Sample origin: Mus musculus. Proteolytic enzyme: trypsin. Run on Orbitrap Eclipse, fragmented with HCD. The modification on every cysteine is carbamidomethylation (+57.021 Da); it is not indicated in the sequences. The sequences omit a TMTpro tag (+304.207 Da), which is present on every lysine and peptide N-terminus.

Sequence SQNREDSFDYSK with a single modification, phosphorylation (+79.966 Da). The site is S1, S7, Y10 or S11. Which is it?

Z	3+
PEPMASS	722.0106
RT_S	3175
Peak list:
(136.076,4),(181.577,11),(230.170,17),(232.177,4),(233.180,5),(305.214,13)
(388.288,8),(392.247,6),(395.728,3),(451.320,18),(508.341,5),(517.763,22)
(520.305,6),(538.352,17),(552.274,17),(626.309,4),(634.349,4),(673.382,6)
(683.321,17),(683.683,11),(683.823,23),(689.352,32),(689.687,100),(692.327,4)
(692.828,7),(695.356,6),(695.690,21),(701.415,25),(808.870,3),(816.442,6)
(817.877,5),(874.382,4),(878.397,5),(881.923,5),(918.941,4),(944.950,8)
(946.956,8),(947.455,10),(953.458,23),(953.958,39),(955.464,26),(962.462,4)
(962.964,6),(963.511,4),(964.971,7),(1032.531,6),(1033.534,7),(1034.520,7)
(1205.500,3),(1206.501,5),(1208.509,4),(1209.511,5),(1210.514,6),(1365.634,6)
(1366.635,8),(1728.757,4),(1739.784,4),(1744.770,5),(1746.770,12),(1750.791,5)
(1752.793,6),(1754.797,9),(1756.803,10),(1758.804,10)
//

It is S7, and not Y10, that fits y_3 at 701.415, y_4 at 816.442 and y_5 at 963.511. y_2 at 538.352, y_3 at 701.415 and y_4 at 816.442 will fit S7 but will not fit S11. A modification at S7 accounts for b_1 at 392.247, b_6++ at 517.763 and b_6 at 1034.520, whereas one at S1 does not. site: S7 | peptide: SQNREDS(+79.97)FDYSK.

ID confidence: 99%
Peak identities: 451.320 y_1 +K, 538.352 y_2 +S, 701.415 y_3 +Y, 816.442 y_4 +D, 963.511 y_5 +F, 392.247 b_1 +S, 520.305 b_2 +Q, 634.349 b_3 +N, 395.728 b_4++ +R, 1034.520 b_6 +ED, 517.763 b_6++, 1032.531 y_6-H3PO4, 552.274 b_7-H3PO4++, 1365.634 b_9-H3PO4, 683.321 b_9-H3PO4++, 689.352 precursor-H3PO4+++, 136.076 Y immonium, 305.214 tag ion, 683.823 b_9-H3PO4++ 13C, 1033.534 y_6-H3PO4 13C, 1366.635 b_9-H3PO4 13C